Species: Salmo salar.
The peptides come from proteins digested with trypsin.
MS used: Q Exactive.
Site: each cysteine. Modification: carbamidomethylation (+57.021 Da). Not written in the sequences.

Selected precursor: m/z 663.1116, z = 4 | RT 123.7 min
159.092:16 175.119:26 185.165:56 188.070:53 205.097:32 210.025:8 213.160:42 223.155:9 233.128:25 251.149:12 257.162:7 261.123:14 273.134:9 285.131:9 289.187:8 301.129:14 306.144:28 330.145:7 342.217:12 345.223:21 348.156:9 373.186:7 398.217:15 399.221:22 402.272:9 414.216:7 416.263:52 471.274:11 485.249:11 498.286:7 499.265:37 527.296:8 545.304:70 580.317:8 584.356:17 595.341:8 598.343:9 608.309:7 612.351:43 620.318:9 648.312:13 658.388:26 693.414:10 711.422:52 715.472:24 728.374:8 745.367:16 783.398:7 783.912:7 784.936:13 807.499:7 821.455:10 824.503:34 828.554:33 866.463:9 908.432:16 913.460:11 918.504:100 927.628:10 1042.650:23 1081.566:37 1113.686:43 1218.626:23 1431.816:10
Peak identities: 175.119 -> y1 +R | 345.223 -> y3 +AV | 416.263 -> y4 +A | 545.304 -> y5 +E | 658.388 -> y6 +I | 821.455 -> y7 +Y | 918.504 -> y8 +P | 1081.566 -> y9 +Y | 1218.626 -> y10 +H | 783.398 -> y13++ +SFL | 913.460 -> y15++ +PY | 499.265 -> b4 | 612.351 -> b5 +I | 711.422 -> b6 +V | 824.503 -> b7 +L | 1431.816 -> b12 | 784.936 -> b13++ +H | 866.463 -> b14++ +Y | 257.162 -> y2-NH3 | 527.296 -> y5-H2O | 693.414 -> b6-H2O | 471.274 -> a4 | 584.356 -> a5 | 185.165 -> int. IV-CO | 213.160 -> int. IV | 223.155 -> int. HI-CO | 233.128 -> int. PY-CO | 251.149 -> int. HI | 261.123 -> int. PY | 273.134 -> int. HY-CO | 301.129 -> int. HY | 330.145 -> int. PYS-H2O | 348.156 -> int. PYS | 398.217 -> int. FHI | 414.216 -> int. LHY | 485.249 -> int. SFLH | 608.309 -> int. PYSFL | 745.367 -> int. PYSFLH
Assignment: LTFHIVLPYSFLHYPYIEAAVR
Probability correct: 99%
Competing matches: none in contention
Precursor mass error: +0.7 ppm
Matched intensity: 67%
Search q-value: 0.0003
Protein: Selenoprotein Pb (selenop2, A0A1S3LYL7)
Protein positions: 151-172
Taxon: Salmo salar
Precursor neutral mass: 2648.417 Da